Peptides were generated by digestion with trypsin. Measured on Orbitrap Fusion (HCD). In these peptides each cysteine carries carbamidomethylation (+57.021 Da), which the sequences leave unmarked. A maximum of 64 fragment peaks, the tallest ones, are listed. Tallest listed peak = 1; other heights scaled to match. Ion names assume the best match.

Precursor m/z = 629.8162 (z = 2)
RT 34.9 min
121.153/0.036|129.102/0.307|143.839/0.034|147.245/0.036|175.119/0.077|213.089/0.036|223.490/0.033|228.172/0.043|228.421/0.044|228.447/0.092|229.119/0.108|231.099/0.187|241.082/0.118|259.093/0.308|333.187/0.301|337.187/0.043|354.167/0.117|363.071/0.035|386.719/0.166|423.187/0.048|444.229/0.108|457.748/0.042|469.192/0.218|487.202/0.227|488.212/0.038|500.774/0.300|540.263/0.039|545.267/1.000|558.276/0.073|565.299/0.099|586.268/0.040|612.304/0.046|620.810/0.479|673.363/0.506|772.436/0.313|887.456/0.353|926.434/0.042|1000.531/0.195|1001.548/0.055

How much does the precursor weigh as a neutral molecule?
Computed: 1257.618 Da. Method: (m/z − 1.00728) × 2.

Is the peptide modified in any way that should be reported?
No, there is none to report.

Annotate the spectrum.
y1 = 175.119, int(PD) = 213.089, int(VK) = 228.172, int(LD) = 229.119, a2 = 231.099, b2-18 = 241.082, b2 = 259.093, y3 = 333.187, y6(2+) = 337.187, b3-18 = 354.167, y7(2+) = 386.719, y8(2+) = 444.229, b4-18 = 469.192, b4 = 487.202, y9(2+) = 500.774, y5 = 545.267, a5 = 558.276, y10(2+) = 565.299, b5 = 586.268, parent-18(2+) = 620.810, y6 = 673.363, y7 = 772.436, y8 = 887.456, b8 = 926.434, y9 = 1000.531

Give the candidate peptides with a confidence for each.
EELDVKPDGTR (99%)

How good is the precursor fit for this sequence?
Calculated m/z 629.8173 implies an error of -1.8 ppm.

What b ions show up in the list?
b2, b4, b5 and b8.

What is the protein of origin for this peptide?
Collagen alpha-3(VI) chain (Col6a3, A0A8I6AHL9), residues 864 to 874; the same sequence is also encoded elsewhere (other genes: 1).